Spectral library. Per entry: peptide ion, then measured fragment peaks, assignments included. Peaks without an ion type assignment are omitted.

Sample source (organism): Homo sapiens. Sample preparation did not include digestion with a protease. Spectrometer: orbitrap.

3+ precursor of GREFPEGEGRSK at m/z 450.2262
102.0558 12 imm. E
120.0814 13 imm. F
129.1027 79 y1-18
317.1696 7 y6^2
343.1738 8 b3
430.2177 6 y8^2
447.2694 31 y4
462.2473 7 a4
490.2420 100 b4
576.3087 5 y5
587.2945 33 b5
615.3251 4 y6-18
633.3333 61 y6
716.3378 10 b6
744.3631 12 y7-18
762.3739 20 y7
Chance of being right: 0.99

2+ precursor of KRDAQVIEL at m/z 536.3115
84.0451 5 imm. E-18
84.0816 8 imm. K-17
86.0972 72 imm. L/I
101.0715 4 imm. Q
102.0555 7 imm. E
132.1023 16 y1
185.1647 5 int(VI-28)
213.1604 2 int(VI)
243.1342 79 y2-18
261.1444 7 y2
300.1669 2 b5^2
340.6946 2 b6-18^2
471.2654 4 b4
582.2986 3 b5-17
599.3264 16 b5
670.3992 63 a6
681.3705 22 b6-17
698.3958 100 b6
783.4830 81 a7
811.4804 79 b7
940.5213 34 b8
Chance of being right: 0.99

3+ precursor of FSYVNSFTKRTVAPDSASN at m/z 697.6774
202.0823 18 y2-18
203.0665 63 y2-17
207.1132 47 a2
213.0872 13 int(PD)
220.0932 100 y2
235.1080 33 b2
235.1445 15 int(YV-28)
251.1030 6 int(SY)
263.1396 7 int(YV)
300.1195 12 int(PDS)
371.1564 13 int(APDS)
380.1609 63 b3-18
398.1711 33 b3
469.2470 18 a4
497.2399 11 b4
590.2424 12 y6
751.3906 11 b13^2
1375.7012 57 y13-18
1462.7273 53 y14-18
1501.7719 27 b13
1577.7679 6 y15-17
1713.8602 77 b15
1772.8875 8 a16
1782.8838 88 b16-18
1800.8942 61 b16
1839.8899 27 y17-17
1843.9249 60 a17
1853.9159 20 b17-18
1856.9119 59 y17
1871.9255 53 b17
1926.9188 39 y18-17
1940.9503 56 b18-18
1943.9430 22 y18
1958.9587 45 b18
Chance of being right: 0.99

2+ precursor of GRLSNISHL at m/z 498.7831
86.0972 22 imm. L/I
110.0718 63 imm. H
132.1021 2 y1
197.1035 6 b2-17
207.0879 1 int(SH-18)
225.0985 5 int(SH)
251.1505 4 y2-18
269.1610 21 y2
338.1829 2 y3-18
356.1929 6 y3
364.7061 3 b7^2
528.2903 10 b5
613.3783 16 a6
641.3742 18 b6
700.4108 13 a7
710.3947 28 b7-18
728.4058 58 b7
837.4678 19 a8
865.4630 22 b8
996.5609 100 precursor
Chance of being right: 0.99

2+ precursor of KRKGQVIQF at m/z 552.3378
84.0813 8 imm. K-17
86.0970 49 imm. L/I
101.0714 4 imm. Q
120.0811 17 imm. F
166.0863 4 y1
276.1343 18 y2-18
277.1185 17 y2-17
294.1445 9 y2
460.7921 6 b8-18^2
598.3800 6 b5
669.4523 13 a6
697.4476 25 b6
782.5370 35 a7
793.5086 6 b7-17
810.5315 68 b7
910.5969 8 a8
921.5638 18 b8-17
938.5890 72 b8
975.5731 31 y8
1103.6730 100 precursor
Chance of being right: 0.99